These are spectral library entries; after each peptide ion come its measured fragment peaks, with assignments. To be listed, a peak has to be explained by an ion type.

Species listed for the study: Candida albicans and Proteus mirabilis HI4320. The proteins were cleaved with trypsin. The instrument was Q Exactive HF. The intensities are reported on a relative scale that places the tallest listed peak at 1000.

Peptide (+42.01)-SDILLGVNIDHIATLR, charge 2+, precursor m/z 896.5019
175.119 = 123 "y1"
197.129 = 60 "int TL-H2O"
199.180 = 101 "int IL-CO"
200.141 = 47 "int NI-CO"
201.123 = 118 "int DI-CO"
214.118 = 51 "int VN"
215.139 = 79 "int TL"
227.066 = 198 "b2-H2O"
227.176 = 103 "int IL"
228.135 = 71 "int NI"
229.119 = 35 "int DI"
245.075 = 44 "b2"
251.148 = 37 "int HI"
271.141 = 47 "int GVN"
330.166 = 491 "a3"
343.160 = 39 "int NID"
358.160 = 1000 "b3"
389.248 = 38 "y3"
460.287 = 70 "y4"
471.245 = 302 "b4"
573.370 = 68 "y5"
584.321 = 56 "b5"
641.352 = 48 "b6"
710.431 = 476 "y6"
825.452 = 142 "y7"
938.525 = 57 "y8"
1052.583 = 188 "y9"
1151.676 = 66 "y10"
1208.672 = 361 "y11"
1321.751 = 207 "y12"
Match probability: 0.99

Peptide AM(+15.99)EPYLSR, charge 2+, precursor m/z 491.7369
136.076 = 363 "immonium Y"
155.081 = 276 "b2-CH4SO"
158.092 = 255 "y1-NH3"
175.119 = 1000 "y1"
219.080 = 150 "b2"
375.236 = 200 "y3"
635.351 = 627 "y5"
764.393 = 206 "y6"
Match probability: 0.98

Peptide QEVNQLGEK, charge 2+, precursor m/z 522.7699
129.103 = 917 "y1-H2O"
130.087 = 765 "y1-NH3"
147.113 = 1000 "y1"
230.115 = 321 "a2"
240.098 = 558 "b2-H2O"
241.080 = 268 "b2-NH3"
258.109 = 160 "b2"
258.145 = 296 "y2-H2O"
333.177 = 979 "y3"
339.166 = 265 "b3-H2O"
342.177 = 235 "int VNQ"
356.193 = 172 "int NQL"
446.261 = 715 "y4"
453.210 = 259 "b4-H2O"
556.309 = 146 "y5-H2O"
557.294 = 273 "y5-NH3"
581.268 = 542 "b5-H2O"
671.335 = 190 "y6-NH3"
688.363 = 626 "y6"
787.433 = 315 "y7"
Match probability: 0.99